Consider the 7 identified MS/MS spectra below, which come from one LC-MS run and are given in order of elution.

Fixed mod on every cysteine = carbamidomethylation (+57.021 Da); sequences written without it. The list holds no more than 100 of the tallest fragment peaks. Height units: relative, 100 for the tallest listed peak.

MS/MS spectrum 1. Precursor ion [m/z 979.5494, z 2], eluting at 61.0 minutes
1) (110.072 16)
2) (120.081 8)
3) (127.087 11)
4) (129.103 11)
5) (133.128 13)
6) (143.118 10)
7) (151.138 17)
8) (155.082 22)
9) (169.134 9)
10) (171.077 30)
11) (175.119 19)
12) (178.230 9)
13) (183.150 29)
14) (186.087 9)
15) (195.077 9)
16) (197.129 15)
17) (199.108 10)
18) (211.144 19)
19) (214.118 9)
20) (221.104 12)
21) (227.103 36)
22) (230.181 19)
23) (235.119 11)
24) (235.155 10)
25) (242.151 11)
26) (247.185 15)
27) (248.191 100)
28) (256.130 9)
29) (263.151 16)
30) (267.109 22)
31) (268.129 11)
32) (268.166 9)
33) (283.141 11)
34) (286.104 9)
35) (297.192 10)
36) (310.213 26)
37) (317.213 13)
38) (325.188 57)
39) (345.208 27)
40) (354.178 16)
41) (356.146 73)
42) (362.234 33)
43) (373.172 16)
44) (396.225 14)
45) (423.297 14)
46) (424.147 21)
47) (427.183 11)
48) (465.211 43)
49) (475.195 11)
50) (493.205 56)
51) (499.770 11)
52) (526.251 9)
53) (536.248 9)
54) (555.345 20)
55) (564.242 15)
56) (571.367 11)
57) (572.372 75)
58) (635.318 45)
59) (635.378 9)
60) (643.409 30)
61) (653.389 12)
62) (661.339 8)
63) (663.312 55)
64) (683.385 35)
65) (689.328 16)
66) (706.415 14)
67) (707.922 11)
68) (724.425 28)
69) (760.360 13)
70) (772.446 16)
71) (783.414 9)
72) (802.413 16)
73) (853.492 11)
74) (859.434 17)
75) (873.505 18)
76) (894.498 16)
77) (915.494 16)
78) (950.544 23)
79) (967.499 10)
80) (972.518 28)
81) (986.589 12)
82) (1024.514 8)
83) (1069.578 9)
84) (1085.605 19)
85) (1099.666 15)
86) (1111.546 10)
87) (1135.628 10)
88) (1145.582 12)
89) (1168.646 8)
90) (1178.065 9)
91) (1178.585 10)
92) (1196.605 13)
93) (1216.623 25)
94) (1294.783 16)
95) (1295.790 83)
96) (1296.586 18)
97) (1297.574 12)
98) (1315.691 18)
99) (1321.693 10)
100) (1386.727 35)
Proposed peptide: VAPEEHPVLLTEAPLNPK(+4.03) (secure)
Modifications: a SILAC label on K18 | Elemental formula: C89H140[2H]4N22O27 | Matched intensity: 54%
Explained peaks:
* 248.191 = y2
* 1295.790 = y12
* 572.372 = y5
* 356.146 = internal-PEE
* 325.188 = internal-PLN
* 493.205 = internal-PEEH
* 663.312 = b6
* 635.318 = a6
* 1386.727 = b13
* 362.234 = y3
* 643.409 = y6
* 972.518 = b9
* 345.208 = y3-NH3
* 310.213 = internal-PVL
* 555.345 = y5-NH3
* 230.181 = y2-H2O
* 1085.605 = b10
* 1315.691 = b12
* 873.505 = y8
* 859.434 = b8
* 151.138 = y1
* 110.072 = Imm-H
* 894.498 = y16++
* 772.446 = y7
* 689.328 = internal-PEEHPV
* 1099.666 = y10
* 423.297 = internal-PVLL
* 396.225 = internal-APLN
* 760.360 = b7
* 133.128 = y1-H2O
* 653.389 = internal-PVLLTE
* 986.589 = y9
* 707.922 = y13-H2O++
* 427.183 = internal-APEE
* 143.118 = a2
* 268.166 = b3
* 526.251 = b5
* 1168.646 = b11-H2O

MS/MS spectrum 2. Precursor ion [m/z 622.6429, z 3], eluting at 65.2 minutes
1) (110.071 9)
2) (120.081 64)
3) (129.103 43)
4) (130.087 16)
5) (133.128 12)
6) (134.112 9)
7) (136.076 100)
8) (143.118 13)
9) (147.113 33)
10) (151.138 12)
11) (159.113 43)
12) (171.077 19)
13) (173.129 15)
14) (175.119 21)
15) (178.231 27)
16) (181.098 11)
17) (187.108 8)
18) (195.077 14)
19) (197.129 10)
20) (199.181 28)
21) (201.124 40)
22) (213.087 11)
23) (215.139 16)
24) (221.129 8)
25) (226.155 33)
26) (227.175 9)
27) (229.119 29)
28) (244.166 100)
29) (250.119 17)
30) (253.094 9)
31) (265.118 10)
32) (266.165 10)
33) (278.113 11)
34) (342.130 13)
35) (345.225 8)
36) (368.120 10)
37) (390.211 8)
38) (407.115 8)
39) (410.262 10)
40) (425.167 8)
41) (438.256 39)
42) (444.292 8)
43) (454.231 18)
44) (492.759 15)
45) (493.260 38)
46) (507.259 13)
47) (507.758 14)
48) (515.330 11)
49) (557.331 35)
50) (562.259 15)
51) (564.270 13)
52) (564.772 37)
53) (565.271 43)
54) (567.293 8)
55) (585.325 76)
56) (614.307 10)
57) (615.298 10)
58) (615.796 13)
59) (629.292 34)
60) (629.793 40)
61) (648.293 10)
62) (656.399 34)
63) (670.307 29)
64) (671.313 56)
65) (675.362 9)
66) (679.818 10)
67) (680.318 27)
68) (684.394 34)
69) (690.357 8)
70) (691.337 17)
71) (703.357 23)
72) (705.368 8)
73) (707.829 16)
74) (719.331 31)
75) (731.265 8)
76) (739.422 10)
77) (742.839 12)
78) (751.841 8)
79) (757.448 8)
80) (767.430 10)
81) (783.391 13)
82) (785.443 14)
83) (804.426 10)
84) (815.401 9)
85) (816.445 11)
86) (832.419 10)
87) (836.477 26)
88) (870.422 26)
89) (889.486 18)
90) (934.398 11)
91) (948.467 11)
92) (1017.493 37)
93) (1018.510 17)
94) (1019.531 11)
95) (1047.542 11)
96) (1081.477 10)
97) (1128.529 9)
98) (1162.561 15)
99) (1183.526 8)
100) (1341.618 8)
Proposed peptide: R(+6.02)GFAFVTFDDHDSVDK(+4.03) (secure)
Modifications: a heavy SILAC label on R1 and a SILAC label on K16 | Elemental formula: C77[13C]6H114[2H]4N22O27 | Matched intensity: 22%
Explained peaks:
* 585.325 = b5
* 120.081 = Imm-F
* 438.256 = b4
* 557.331 = a5
* 684.394 = b6
* 656.399 = a6
* 707.829 = b12++
* 1162.561 = b10
* 785.443 = b7
* 133.128 = y1-H2O
* 151.138 = y1
* 742.839 = b13-NH3++
* 1047.542 = b9
* 767.430 = b7-H2O
* 266.165 = y2
* 410.262 = a4
* 1081.477 = y9
* 110.071 = Imm-H
* 134.112 = y1-NH3
* 757.448 = a7
* 567.293 = y5

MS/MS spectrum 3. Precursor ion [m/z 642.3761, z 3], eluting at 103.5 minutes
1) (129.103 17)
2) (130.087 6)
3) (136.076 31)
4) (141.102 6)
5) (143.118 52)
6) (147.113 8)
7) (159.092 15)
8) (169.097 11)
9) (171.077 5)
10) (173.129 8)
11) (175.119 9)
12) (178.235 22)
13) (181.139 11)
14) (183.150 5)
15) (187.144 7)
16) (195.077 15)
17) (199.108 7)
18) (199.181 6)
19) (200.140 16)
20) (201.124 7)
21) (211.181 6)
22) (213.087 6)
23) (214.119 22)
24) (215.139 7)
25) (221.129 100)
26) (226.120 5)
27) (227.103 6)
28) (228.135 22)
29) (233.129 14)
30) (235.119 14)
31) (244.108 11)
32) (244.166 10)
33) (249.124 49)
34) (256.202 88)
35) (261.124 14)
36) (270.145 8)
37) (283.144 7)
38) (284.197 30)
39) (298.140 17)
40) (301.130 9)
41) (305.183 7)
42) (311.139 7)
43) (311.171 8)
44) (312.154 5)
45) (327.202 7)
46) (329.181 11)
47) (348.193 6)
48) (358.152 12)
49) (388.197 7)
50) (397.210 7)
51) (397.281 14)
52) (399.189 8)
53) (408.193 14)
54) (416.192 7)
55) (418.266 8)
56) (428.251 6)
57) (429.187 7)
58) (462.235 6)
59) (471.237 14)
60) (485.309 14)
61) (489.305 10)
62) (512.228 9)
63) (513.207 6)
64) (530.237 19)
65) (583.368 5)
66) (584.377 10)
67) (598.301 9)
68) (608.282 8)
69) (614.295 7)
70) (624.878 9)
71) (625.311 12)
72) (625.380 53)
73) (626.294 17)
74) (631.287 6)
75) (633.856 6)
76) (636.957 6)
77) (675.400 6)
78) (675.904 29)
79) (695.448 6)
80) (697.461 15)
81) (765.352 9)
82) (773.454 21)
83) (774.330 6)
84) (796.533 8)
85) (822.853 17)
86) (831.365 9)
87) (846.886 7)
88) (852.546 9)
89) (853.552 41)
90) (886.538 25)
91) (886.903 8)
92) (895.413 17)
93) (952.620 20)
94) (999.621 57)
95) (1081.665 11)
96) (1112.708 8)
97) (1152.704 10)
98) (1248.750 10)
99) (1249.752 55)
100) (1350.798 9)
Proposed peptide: TFVNITPAEVGVLVGK(+4.03)DR(+6.02) (secure)
Modifications: a SILAC label on K16 and a heavy SILAC label on R18 | Elemental formula: C80[13C]6H139[2H]4N23O26 | Matched intensity: 35% | From protein: Profilin-1 (PFN1, P07737)
Explained peaks:
* 221.129 = a2
* 1249.752 = y12
* 625.380 = y12++
* 249.124 = b2
* 853.552 = y8
* 675.904 = y13++
* 952.620 = y9
* 298.140 = internal-PAE
* 697.461 = y6
* 485.309 = y4
* 1081.665 = y10
* 329.181 = internal-NIT
* 181.139 = y1
* 1152.704 = y11
* 584.377 = y5
* 1350.798 = y13
* 311.171 = internal-NIT-H2O
* 270.145 = internal-TPA
* 399.189 = internal-TPAE
* 796.533 = y7
* 327.202 = internal-VNI
* 397.210 = internal-PAEV
* 348.193 = b3
* 462.235 = b4
* 428.251 = internal-VNIT

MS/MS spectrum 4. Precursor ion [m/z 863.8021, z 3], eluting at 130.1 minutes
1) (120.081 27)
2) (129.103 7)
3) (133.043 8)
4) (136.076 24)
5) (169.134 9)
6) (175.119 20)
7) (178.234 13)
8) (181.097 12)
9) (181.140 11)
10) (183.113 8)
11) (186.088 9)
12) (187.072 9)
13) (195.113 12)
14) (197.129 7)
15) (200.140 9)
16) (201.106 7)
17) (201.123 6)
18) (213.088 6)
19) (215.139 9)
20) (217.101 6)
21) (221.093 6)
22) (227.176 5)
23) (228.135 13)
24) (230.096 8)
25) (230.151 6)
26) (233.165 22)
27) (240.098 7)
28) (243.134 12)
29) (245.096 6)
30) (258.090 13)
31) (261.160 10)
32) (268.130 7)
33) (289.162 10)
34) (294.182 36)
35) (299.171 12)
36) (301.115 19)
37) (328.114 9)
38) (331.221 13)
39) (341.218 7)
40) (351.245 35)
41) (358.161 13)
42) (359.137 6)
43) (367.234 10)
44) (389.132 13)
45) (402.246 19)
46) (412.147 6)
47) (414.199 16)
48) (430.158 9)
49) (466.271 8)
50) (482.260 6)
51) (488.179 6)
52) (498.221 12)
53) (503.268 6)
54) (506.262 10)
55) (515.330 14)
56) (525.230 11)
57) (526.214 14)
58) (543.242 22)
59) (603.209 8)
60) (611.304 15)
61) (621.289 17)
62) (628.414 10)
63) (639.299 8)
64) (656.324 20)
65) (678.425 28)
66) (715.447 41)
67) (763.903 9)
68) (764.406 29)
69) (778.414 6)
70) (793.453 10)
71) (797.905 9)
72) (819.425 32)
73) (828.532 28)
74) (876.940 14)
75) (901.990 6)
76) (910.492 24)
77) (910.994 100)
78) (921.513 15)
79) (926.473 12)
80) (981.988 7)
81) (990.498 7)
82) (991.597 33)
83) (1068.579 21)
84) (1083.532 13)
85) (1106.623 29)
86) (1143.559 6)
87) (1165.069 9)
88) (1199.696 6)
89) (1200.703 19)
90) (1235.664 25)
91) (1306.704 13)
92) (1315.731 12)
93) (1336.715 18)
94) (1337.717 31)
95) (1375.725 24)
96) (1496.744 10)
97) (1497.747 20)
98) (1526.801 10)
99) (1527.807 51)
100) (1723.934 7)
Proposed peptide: IEDANLIPPVPDDK(+4.03)FQDLVDAVR(+6.02) (secure)
Modifications: a SILAC label on K14 and a heavy SILAC label on R23 | Elemental formula: C109[13C]6H179[2H]4N29O38 | Matched intensity: 42% | From protein: Thrombospondin-1 (THBS1, P07996)
Explained peaks:
* 910.994 = y16++
* 1527.807 = y13
* 294.182 = internal-PPV
* 351.245 = y3
* 764.406 = y13++
* 678.425 = y6
* 120.081 = Imm-F
* 543.242 = b5
* 1068.579 = y9
* 656.324 = b6
* 1200.703 = y10
* 301.115 = internal-DAN
* 621.289 = internal-PPVPDD
* 414.199 = internal-DANL
* 921.513 = y8
* 526.214 = b5-NH3
* 358.161 = b3
* 243.134 = b2
* 299.171 = internal-ANL
* 1315.731 = y11
* 525.230 = b5-H2O
* 181.140 = y1
* 793.453 = y7
* 506.262 = internal-PPVPD
* 215.139 = a2
* 430.158 = internal-EDAN
* 328.114 = internal-PDD
* 639.299 = b6-NH3
* 466.271 = y4
* 341.218 = internal-NLI
* 1723.934 = y15
* 901.990 = y16-H2O++

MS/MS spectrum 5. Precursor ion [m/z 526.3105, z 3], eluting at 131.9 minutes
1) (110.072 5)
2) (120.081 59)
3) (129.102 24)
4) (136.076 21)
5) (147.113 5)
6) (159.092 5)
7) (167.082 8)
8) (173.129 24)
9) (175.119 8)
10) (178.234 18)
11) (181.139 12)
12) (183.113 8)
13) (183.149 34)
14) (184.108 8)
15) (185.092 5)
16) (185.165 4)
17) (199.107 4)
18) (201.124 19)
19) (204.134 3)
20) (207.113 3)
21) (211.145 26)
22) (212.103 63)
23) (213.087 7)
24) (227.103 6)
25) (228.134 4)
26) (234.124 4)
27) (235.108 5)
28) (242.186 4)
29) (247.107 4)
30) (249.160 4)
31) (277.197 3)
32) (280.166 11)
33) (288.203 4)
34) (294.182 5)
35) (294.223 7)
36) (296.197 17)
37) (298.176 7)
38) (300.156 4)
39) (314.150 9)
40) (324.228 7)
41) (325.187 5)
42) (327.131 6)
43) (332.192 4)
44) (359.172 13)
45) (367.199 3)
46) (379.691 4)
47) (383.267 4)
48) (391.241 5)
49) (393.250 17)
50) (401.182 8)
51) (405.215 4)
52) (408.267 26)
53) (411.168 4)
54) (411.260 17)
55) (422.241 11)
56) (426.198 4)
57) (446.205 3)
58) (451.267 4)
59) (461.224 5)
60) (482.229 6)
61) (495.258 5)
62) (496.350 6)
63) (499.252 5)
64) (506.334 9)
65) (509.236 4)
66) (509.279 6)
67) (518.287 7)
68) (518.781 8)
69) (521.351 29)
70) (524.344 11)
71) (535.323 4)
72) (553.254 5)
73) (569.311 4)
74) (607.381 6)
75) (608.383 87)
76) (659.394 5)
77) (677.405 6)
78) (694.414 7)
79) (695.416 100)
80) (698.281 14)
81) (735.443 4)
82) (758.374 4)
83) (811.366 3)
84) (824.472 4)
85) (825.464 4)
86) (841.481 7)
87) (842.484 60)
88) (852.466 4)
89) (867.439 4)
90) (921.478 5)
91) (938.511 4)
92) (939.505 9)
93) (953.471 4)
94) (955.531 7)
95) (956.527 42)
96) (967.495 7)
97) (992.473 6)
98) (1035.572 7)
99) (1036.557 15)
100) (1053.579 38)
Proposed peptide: ISLPLPNFSSLNLR(+6.02) (secure)
Modifications: a heavy SILAC label on R14 | Elemental formula: C66[13C]6H119N19O20 | Matched intensity: 73% | From protein: Vimentin (VIM, P08670)
Explained peaks:
* 695.416 = y6
* 608.383 = y5
* 212.103 = internal-PN
* 842.484 = y7
* 120.081 = Imm-F
* 956.527 = y8
* 1053.579 = y9
* 183.149 = internal-LP-CO
* 521.351 = y4
* 211.145 = internal-LP
* 408.267 = y3
* 173.129 = a2
* 201.124 = b2
* 411.260 = b4
* 393.250 = b4-H2O
* 296.197 = b3-H2O
* 1036.557 = y9-NH3
* 359.172 = internal-PNF
* 181.139 = y1
* 280.166 = internal-SLP-H2O
* 422.241 = internal-PLPN
* 524.344 = b5
* 939.505 = y8-NH3
* 506.334 = b5-H2O
* 183.113 = b2-H2O
* 518.781 = y9-NH3++
* 184.108 = internal-PN-CO
* 324.228 = internal-LPL
* 298.176 = internal-SLP
* 518.287 = y9-H2O++
* 1035.572 = y9-H2O
* 294.223 = y2
* 677.405 = y6-H2O
* 496.350 = a5
* 391.241 = y3-NH3
* 235.108 = internal-FS
* 325.187 = internal-LPN
* 228.134 = internal-LN
* 824.472 = y7-H2O
* 383.267 = a4
* 569.311 = internal-PLPNF
* 735.443 = b7
* 938.511 = y8-H2O
* 825.464 = y7-NH3
* 277.197 = y2-NH3
* 446.205 = internal-PNFS
* 207.113 = internal-FS-CO

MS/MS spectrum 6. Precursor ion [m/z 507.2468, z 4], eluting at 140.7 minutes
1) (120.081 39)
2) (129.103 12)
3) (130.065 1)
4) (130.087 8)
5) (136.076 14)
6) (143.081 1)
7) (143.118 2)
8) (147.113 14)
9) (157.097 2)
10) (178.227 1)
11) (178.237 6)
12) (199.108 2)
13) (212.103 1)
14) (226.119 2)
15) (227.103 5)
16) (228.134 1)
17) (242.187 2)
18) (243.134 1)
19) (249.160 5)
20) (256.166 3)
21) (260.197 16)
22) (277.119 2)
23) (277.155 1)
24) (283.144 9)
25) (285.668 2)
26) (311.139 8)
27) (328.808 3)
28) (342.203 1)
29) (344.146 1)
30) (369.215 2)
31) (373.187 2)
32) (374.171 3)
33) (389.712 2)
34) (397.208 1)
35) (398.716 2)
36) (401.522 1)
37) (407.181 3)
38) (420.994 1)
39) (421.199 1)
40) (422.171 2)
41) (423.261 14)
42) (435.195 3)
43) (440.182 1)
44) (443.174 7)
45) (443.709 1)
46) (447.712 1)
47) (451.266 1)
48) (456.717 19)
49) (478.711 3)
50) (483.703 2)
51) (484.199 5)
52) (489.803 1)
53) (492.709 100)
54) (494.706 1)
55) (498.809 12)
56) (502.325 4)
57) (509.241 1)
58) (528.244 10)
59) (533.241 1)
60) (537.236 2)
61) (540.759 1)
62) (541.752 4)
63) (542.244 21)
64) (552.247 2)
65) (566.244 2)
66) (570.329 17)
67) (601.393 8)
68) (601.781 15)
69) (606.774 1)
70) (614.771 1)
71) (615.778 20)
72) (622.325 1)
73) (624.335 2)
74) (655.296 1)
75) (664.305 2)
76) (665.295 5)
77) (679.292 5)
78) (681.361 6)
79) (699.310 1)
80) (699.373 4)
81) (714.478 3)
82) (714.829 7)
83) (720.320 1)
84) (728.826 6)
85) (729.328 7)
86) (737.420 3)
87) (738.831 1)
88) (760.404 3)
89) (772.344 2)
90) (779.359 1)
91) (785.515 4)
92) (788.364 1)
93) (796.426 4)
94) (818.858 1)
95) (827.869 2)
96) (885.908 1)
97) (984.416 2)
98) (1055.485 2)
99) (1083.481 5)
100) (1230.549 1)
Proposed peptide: VGVVQFSNDVFPEFYLK with a calcium ion in place of two protons (+37.947 Da); the site is not settled (probable)
From protein: Collagen alpha-3(VI) chain (COL6A3, P12111)
Explained peaks:
* 120.081 = Imm-F
* 570.329 = y4
* 260.197 = y2
* 147.113 = y1
* 136.076 = Imm-Y
* 423.261 = y3
* 129.103 = a2
* 130.087 = y1-NH3
* 681.361 = y5-H2O
* 1083.481 = b10
* 796.426 = y6
* 699.373 = y5
* 256.166 = b3
* 374.171 = internal-FPE
* 398.716 = y6++
* 242.187 = y2-H2O
* 157.097 = b2
* 984.416 = b9
* 1055.485 = a10
* 389.712 = y6-H2O++
* 772.344 = y12++
* 285.668 = y4++
* 537.236 = internal-PEFY
* 422.171 = internal-EFY-H2O
* 277.155 = y4-NH3++
* 885.908 = y14++
* 1230.549 = b11
* 440.182 = internal-EFY
* 655.296 = y10++

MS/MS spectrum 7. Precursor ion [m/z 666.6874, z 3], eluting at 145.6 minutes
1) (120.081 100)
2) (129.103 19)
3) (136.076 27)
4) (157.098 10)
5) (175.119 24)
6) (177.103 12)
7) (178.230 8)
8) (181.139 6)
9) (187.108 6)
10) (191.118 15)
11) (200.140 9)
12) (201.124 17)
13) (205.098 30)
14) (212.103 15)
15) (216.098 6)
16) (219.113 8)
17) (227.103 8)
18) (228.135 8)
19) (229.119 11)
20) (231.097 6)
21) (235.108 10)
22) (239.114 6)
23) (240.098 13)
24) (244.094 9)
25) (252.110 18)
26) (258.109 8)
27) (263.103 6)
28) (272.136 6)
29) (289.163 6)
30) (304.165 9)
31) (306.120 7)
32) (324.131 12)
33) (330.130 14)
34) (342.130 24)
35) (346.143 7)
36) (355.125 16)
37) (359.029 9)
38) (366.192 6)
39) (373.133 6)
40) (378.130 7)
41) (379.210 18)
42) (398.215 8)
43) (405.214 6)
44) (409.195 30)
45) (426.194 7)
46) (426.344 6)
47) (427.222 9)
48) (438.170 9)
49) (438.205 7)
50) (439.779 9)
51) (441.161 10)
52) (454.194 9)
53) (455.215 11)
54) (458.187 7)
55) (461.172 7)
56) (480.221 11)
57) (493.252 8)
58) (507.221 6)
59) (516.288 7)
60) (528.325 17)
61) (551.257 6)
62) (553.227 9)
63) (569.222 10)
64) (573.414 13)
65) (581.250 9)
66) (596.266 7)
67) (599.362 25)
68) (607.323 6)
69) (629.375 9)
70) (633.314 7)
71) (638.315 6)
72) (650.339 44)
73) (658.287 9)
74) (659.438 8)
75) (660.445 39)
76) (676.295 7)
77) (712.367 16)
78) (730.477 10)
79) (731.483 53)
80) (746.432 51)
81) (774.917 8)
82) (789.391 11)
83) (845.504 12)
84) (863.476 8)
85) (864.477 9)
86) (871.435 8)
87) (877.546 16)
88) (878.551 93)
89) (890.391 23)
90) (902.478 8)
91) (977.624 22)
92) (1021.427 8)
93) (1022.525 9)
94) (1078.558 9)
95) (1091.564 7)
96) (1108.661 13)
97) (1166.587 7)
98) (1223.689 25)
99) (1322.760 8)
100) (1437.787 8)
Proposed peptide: FGVEQDVDMVFASFIR(+6.02)K(+4.03) (secure)
Modifications: a heavy SILAC label on R16 and a SILAC label on K17 | Elemental formula: C85[13C]6H134[2H]4N22O26S | Matched intensity: 38% | From protein: Pyruvate kinase PKM (PKM, P14618)
Explained peaks:
* 120.081 = Imm-F
* 878.551 = y7
* 731.483 = y6
* 660.445 = y5
* 205.098 = b2
* 1223.689 = y10
* 890.391 = b8
* 977.624 = y8
* 330.130 = internal-DVD
* 1108.661 = y9
* 573.414 = y4
* 177.103 = a2
* 304.165 = b3
* 658.287 = b6-H2O
* 439.779 = y7++
* 1437.787 = y12
* 1021.427 = b9
* 1322.760 = y11
* 774.917 = y13-NH3++
* 676.295 = b6
* 458.187 = internal-QDVD
* 346.143 = internal-VDM
* 461.172 = internal-DVDM
* 405.214 = internal-VFAS
* 426.344 = y3

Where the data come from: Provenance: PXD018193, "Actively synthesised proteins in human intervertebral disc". Organism(s): Homo sapiens. Proteins were subjected to digestion with trypsin. Instrument used: Orbitrap Fusion Lumos. Fragmentation used: HCD.